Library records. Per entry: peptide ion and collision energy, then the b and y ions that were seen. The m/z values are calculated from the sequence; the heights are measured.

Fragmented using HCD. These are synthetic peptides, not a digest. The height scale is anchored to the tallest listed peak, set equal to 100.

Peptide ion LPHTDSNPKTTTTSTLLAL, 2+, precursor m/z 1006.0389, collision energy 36
132.102 [9] [y1]
203.139 [23] [y2]
211.144 [25] [b2]
348.203 [57] [b3]
449.251 [15] [b4]
546.278 [12] [b10^2]
564.278 [27] [b5]
596.801 [7] [b11^2]
765.353 [100] [b7]
862.405 [19] [b8]
990.500 [17] [b9]
1091.548 [9] [b10]
1192.596 [8] [b11]

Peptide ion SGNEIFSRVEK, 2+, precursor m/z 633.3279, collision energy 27
145.061 [7] [b2]
147.113 [32] [y1]
259.104 [25] [b3]
276.155 [17] [y2]
375.224 [8] [y3]
383.216 [1] [y6^2]
388.146 [71] [b4]
439.758 [3] [y7^2]
446.220 [5] [b8^2]
495.754 [3] [b9^2]
501.230 [18] [b5]
504.280 [11] [y8^2]
531.325 [9] [y4]
560.275 [6] [b10^2]
561.301 [36] [y9^2]
589.812 [18] [y10^2]
618.357 [39] [y5]
648.299 [4] [b6]
735.331 [1] [b7]
765.425 [100] [y6]
878.509 [43] [y7]
891.432 [7] [b8]
990.500 [13] [b9]
1007.552 [13] [y8]
1119.543 [25] [b10]
1121.595 [2] [y9]
1178.616 [1] [y10]

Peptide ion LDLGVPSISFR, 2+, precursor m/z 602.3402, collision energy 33
175.119 [8] [y1]
229.118 [15] [b2]
342.202 [5] [b3]
353.698 [11] [y6^2]
399.224 [14] [b4]
403.232 [1] [y7^2]
409.219 [3] [y3]
498.292 [8] [b5]
522.303 [2] [y4]
609.336 [3] [y5]
706.388 [100] [y6]
805.457 [5] [y7]
862.478 [16] [y8]
975.562 [6] [y9]
1090.589 [4] [y10]

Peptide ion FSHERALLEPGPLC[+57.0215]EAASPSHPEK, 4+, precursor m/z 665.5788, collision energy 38
147.113 [20] [y1]
251.108 [2] [b4^2]
276.155 [7] [y2]
347.680 [20] [y6^2]
364.677 [10] [b6^2]
372.167 [6] [b3]
373.208 [70] [y3]
391.196 [7] [y7^2]
421.219 [21] [b7^2]
445.567 [5] [b12^3]
477.761 [18] [b8^2]
510.267 [15] [y4]
526.252 [2] [y15^3]
542.283 [67] [b9^2]
590.809 [10] [b10^2]
597.299 [10] [y5]
619.320 [100] [b11^2]
657.310 [9] [b5]
667.846 [19] [b12^2]
694.352 [56] [y6]
724.388 [15] [b13^2]
728.347 [9] [b6]
763.383 [4] [y21^3]
781.384 [34] [y7]
788.875 [4] [y15^2]
795.387 [4] [b22^3]
841.432 [20] [b7]
852.421 [28] [y8]
923.458 [20] [y9]
954.516 [27] [b8]
1052.501 [10] [y10]
1083.558 [67] [b9]
1212.531 [7] [y11]
1237.632 [21] [b11]

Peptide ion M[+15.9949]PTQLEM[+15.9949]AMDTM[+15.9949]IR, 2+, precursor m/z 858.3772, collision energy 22
175.119 [15] [y1]
245.095 [32] [b2]
288.203 [10] [y2]
474.202 [30] [b4]
536.286 [13] [y4]
587.286 [36] [b5]
651.313 [27] [y5]
716.328 [29] [b6]
736.333 [44] [y12^2]
784.859 [17] [y13^2]
1000.426 [72] [y8]
1065.441 [17] [b9]
1129.469 [100] [y9]
1242.553 [51] [y10]

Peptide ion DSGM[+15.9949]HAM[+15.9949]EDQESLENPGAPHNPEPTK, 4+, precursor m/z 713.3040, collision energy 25
147.113 [4] [y1]
203.066 [11] [b2]
248.160 [1] [y2]
260.088 [2] [b3]
345.213 [19] [y3]
381.631 [6] [b7^2]
382.196 [2] [y11^3]
407.123 [2] [b4]
446.152 [9] [b8^2]
460.235 [14] [y8^2]
495.754 [4] [y9^2]
500.920 [3] [y14^3]
503.666 [30] [b9^2]
524.265 [7] [y10^2]
529.930 [4] [y15^3]
544.182 [4] [b5]
567.695 [39] [b10^2]
571.309 [14] [y5]
572.791 [100] [y11^2]
615.219 [10] [b6]
629.812 [53] [y12^2]
632.216 [41] [b11^2]
675.732 [19] [b12^2]
694.334 [74] [y13^2]
732.274 [3] [b13^2]
750.876 [42] [y14^2]
762.255 [17] [b7]
794.392 [88] [y15^2]
796.796 [5] [b14^2]
822.410 [2] [y7]
858.913 [31] [y16^2]
883.383 [3] [y24^3]
891.297 [14] [b8]
919.463 [35] [y8]
922.942 [5] [y17^2]
1006.324 [19] [b9]
1047.522 [3] [y10]
1134.383 [9] [b10]
1144.575 [16] [y11]
1258.617 [2] [y12]
1263.425 [5] [b11]
1350.457 [2] [b12]

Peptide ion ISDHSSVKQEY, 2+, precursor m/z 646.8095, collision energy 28
182.081 [21] [y1]
201.123 [5] [b2]
311.124 [9] [y2]
316.150 [3] [b3]
427.722 [2] [b8^2]
439.182 [15] [y3]
453.209 [19] [b4]
489.238 [31] [y8^2]
491.751 [31] [b9^2]
540.241 [14] [b5]
546.751 [23] [y9^2]
556.273 [100] [b10^2]
567.277 [24] [y4]
590.267 [43] [y10^2]
627.273 [12] [b6]
666.346 [6] [y5]
726.342 [44] [b7]
753.378 [14] [y6]
840.410 [27] [y7]
854.437 [29] [b8]
977.469 [7] [y8]
982.495 [18] [b9]
1092.496 [5] [y9]
1111.538 [4] [b10]
1179.528 [4] [y10]